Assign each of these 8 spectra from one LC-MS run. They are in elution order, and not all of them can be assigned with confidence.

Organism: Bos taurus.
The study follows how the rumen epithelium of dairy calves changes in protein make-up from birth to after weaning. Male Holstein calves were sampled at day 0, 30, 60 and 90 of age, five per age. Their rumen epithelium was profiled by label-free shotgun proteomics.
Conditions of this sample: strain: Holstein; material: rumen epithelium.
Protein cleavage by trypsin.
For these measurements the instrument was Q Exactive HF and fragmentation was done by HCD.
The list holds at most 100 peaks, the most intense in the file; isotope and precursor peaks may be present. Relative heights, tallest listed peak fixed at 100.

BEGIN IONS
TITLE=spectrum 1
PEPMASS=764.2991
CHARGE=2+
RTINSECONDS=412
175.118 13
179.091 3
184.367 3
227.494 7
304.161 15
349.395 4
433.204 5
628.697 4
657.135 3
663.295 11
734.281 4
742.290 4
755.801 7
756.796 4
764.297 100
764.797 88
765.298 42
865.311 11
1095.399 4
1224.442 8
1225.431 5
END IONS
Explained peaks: 175.118 is y(1), 304.161 is y(2), 433.204 is y(3), 663.295 is y(5), 755.801 is prec-NH3(2+), 764.297 is prec(2+), 764.797 is prec(2+) M+1, 765.298 is prec(2+) M+2, 865.311 is b(7), 1095.399 is b(9), 1224.442 is b(10)
Plausible peptides:
#1 KHNMC(+57.02)GDTEEER + a sodium ion in place of a proton (+21.982 Da) (site open) [40%]

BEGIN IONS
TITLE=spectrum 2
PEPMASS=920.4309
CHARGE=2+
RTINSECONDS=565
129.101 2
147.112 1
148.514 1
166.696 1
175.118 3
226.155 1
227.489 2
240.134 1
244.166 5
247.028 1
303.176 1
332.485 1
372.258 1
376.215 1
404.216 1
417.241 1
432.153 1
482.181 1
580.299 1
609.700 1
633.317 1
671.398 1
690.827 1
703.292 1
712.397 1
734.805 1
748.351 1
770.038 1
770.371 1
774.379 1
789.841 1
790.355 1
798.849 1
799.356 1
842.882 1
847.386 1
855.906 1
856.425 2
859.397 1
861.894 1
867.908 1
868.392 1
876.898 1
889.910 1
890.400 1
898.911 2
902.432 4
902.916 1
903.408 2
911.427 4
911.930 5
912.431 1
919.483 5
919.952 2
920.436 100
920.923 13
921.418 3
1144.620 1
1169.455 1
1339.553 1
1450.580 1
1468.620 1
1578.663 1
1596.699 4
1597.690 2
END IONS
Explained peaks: none
Plausible peptides: none found

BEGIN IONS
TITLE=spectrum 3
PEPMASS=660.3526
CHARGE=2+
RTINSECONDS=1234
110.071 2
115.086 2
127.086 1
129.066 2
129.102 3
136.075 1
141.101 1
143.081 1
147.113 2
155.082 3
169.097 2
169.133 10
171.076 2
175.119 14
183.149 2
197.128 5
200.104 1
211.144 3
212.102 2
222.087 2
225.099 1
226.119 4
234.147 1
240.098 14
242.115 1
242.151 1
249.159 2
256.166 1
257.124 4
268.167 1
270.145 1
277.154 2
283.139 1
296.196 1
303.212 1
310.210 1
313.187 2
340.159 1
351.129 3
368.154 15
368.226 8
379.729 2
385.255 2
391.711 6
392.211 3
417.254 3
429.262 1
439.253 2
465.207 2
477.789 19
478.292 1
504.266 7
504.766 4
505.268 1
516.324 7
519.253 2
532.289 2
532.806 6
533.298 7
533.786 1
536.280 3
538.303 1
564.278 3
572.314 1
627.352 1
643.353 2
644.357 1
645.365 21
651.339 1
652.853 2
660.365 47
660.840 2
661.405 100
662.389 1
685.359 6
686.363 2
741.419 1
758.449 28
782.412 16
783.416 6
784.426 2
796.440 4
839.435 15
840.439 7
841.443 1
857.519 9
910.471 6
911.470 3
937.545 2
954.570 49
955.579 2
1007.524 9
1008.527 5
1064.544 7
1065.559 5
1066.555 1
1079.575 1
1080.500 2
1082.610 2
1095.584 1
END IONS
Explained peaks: 115.086 is a(2), 143.081 is b(2), 175.119 is y(1), 226.119 is int GPA, 242.151 is int ALG, 256.166 is b(3), 268.167 is int LGP, 283.139 is int GPAG, 313.187 is b(4), 391.711 is y(8)(2+), 392.211 is y(8)(2+) M+1, 504.266 is y(11)(2+), 504.766 is y(11)(2+) M+1, 505.268 is y(11)(2+) M+2, 538.303 is b(7), 572.314 is y(6), 685.359 is y(7), 686.363 is y(7) M+1, 782.412 is y(8), 783.416 is y(8) M+1, 784.426 is y(8) M+2, 839.435 is y(9), 840.439 is y(9) M+1, 841.443 is y(9) M+2, 910.471 is y(10), 911.470 is y(10) M+1, 1007.524 is y(11), 1008.527 is y(11) M+1, 1064.544 is y(12)
Plausible peptides:
#1 AALGPAGPP(+15.99)GGP(+15.99)GLR [75%]

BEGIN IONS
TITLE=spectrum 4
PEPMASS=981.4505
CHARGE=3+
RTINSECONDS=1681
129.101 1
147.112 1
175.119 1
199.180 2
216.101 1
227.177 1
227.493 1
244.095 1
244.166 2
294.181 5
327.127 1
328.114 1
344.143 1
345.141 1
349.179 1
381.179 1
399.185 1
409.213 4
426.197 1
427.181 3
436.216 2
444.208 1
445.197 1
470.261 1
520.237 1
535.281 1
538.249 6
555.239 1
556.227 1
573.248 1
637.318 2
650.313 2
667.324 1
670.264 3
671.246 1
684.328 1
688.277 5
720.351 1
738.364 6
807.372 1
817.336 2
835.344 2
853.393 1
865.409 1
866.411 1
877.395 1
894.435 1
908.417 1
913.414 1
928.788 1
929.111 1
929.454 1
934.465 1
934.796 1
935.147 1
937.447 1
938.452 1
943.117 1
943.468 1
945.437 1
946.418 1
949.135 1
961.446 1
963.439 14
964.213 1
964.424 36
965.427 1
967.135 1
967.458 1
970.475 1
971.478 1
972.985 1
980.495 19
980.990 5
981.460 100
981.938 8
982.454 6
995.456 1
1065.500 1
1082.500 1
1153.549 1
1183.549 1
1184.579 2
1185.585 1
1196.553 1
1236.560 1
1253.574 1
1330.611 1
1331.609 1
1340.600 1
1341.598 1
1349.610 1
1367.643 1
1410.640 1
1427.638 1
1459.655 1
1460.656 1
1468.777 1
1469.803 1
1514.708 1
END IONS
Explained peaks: 175.119 is y(1), 199.180 is a(2), 227.177 is b(2), 349.179 is y(3), 436.216 is y(4), 535.281 is y(5), 650.313 is y(6), 684.328 is b(13)(2+), 865.409 is b(8), 866.411 is b(8) M+1, 908.417 is b(18)-NH3(2+), 963.439 is y(9)-NH3, 1196.553 is y(11), 1236.560 is y(12)-NH3, 1253.574 is y(12), 1340.600 is y(13), 1341.598 is y(13) M+1, 1367.643 is b(13), 1427.638 is y(14), 1514.708 is b(14)
Plausible peptides:
#1 LLEGEDAHLSSSQFSSGSQ(+0.98)SSRDVSSSR picked at isotope +1 [90%]
Monoisotopic mass: 2940.3333 Da | Intensity explained: 10% | Taxon: Bos taurus

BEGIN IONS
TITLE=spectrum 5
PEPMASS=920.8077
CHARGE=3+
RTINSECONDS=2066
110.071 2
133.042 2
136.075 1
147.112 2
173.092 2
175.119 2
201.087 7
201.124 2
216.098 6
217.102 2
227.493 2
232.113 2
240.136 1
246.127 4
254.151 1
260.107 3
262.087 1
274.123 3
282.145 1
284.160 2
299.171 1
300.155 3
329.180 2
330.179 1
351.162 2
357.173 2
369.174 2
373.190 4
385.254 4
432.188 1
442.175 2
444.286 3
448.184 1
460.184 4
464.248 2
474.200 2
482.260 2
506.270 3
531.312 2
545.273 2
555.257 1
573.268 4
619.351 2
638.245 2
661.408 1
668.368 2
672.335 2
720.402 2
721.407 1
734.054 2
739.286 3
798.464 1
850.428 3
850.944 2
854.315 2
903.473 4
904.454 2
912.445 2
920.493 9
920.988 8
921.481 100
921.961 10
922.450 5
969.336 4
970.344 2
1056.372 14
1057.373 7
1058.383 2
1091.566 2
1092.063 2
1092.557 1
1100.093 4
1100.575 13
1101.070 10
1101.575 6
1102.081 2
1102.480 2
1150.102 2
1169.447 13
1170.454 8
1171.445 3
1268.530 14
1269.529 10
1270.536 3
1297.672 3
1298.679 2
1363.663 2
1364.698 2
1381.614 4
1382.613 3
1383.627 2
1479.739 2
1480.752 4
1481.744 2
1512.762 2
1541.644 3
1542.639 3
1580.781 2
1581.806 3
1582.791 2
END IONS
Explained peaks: 110.071 is imm H, 133.042 is imm C(cam), 147.112 is y(1), 201.124 is b(2), 284.160 is b(3)-H2O, 444.286 is y(4), 531.312 is y(5), 668.368 is y(6), 1091.566 is y(20)-NH3(2+), 1092.063 is y(20)-NH3(2+) M+1, 1092.557 is y(20)-NH3(2+) M+2, 1100.093 is y(20)(2+), 1364.698 is y(12)-H2O, 1479.739 is y(13), 1480.752 is y(13) M+1, 1481.744 is y(13) M+2, 1580.781 is y(14)
Plausible peptides:
#1 ISTC(+57.02)VPGTLHITPNTEQELHSPTVK picked at isotope +1 [35%]
#2 ISTC(+57.02)VPGTLHITPN(+0.98)TEQELHSPTVK [25%]
#3 ISTC(+57.02)VPGTLHITPNTEQ(+0.98)ELHSPTVK [10%]

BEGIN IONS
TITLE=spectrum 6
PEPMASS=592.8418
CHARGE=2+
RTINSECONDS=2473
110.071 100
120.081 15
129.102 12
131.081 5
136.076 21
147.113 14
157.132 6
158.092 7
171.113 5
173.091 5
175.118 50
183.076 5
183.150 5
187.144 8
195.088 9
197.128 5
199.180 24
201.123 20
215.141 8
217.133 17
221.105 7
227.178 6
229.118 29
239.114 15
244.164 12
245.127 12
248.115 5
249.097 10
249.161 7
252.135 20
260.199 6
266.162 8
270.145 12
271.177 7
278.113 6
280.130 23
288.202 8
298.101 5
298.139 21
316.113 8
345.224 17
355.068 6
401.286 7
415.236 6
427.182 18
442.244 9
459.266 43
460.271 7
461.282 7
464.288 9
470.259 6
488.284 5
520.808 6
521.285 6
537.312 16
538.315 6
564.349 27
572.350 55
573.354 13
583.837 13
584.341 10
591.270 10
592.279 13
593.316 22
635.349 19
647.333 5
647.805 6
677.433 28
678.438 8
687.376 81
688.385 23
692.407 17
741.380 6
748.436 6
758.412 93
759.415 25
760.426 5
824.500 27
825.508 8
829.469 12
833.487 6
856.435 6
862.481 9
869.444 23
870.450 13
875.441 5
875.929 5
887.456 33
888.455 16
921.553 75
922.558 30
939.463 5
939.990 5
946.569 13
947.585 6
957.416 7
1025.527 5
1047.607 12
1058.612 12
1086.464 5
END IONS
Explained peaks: 110.071 is imm H, 120.081 is imm F, 129.102 is y(1)-H2O, 147.113 is y(1), 221.105 is b(2)-H2O, 239.114 is b(2), 260.199 is y(2), 464.288 is y(4), 583.837 is prec-H2O(2+), 584.341 is prec-H2O(2+) M+1, 833.487 is y(7), 946.569 is y(8), 1047.607 is y(9)
Plausible peptides:
#1 HTLLQQFGLK [90%]
Monoisotopic mass: 1183.6713 Da | Intensity explained: 15% | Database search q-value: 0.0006 | Taxon: Bos taurus

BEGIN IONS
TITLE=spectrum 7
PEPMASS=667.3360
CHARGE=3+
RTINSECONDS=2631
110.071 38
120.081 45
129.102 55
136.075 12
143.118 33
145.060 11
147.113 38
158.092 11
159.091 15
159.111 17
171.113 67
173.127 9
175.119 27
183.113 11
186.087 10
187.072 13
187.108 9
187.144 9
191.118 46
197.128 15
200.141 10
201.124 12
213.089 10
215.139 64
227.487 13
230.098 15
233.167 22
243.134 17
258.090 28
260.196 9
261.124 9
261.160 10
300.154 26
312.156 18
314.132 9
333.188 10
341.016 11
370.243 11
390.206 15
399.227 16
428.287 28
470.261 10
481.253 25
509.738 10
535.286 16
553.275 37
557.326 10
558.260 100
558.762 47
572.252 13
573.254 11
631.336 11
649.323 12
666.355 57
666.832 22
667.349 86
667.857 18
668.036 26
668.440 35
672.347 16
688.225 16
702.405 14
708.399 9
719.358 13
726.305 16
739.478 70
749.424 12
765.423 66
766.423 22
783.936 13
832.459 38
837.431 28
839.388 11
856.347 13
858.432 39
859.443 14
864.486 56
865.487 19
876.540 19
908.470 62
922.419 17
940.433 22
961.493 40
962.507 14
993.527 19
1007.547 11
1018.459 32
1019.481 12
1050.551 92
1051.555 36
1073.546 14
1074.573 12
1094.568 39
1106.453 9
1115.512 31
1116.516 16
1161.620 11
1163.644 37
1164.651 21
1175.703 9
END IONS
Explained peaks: 110.071 is imm H, 129.102 is y(1)-H2O, 145.060 is b(2), 147.113 is y(1), 159.091 is imm W, 333.188 is y(2), 481.253 is y(8)(2+), 535.286 is y(4), 631.336 is y(5)-NH3, 726.305 is b(7), 749.424 is y(6), 839.388 is b(8), 922.419 is b(9)-H2O, 940.433 is b(9), 961.493 is y(8), 1161.620 is y(10)
Plausible peptides:
#1 SGEESVHITVPDTITTWK [90%]
Monoisotopic mass: 1998.9898 Da | Intensity explained: 14% | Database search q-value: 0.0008 | Taxon: Bos taurus

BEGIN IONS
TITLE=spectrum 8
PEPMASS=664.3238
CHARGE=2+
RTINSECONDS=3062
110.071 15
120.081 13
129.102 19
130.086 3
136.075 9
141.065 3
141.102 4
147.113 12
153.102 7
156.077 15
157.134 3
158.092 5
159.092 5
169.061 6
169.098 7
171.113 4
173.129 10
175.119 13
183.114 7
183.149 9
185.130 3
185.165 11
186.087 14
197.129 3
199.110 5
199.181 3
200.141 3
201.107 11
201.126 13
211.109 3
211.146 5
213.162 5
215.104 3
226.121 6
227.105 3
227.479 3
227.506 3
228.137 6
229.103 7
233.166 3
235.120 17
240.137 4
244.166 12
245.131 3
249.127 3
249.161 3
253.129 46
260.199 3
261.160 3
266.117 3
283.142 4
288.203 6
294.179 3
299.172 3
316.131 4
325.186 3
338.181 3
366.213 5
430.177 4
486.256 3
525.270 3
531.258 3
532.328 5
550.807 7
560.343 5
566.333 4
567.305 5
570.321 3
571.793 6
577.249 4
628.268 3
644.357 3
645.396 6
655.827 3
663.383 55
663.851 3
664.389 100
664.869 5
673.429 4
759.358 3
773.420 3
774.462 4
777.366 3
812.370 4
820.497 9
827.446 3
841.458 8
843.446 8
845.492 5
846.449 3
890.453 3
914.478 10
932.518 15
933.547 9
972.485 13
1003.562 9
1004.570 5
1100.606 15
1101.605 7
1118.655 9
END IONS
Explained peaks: 110.071 is imm H, 120.081 is imm F, 156.077 is y(1), 158.092 is a(2), 169.061 is b(2)-NH3, 186.087 is b(2), 235.120 is y(2)-H2O, 253.129 is y(2), 266.117 is b(3)-NH3, 283.142 is b(3), 366.213 is y(3), 430.177 is int NPMS, 566.333 is y(5), 571.793 is y(10)(2+), 577.249 is int PMSNF, 655.827 is prec-NH3(2+), 827.446 is y(7), 914.478 is y(8)
Plausible peptides:
#1 ANPMSNFSLLPH [99%]
Monoisotopic mass: 1326.6391 Da | Intensity explained: 22% | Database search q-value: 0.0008 | Taxon: Bos taurus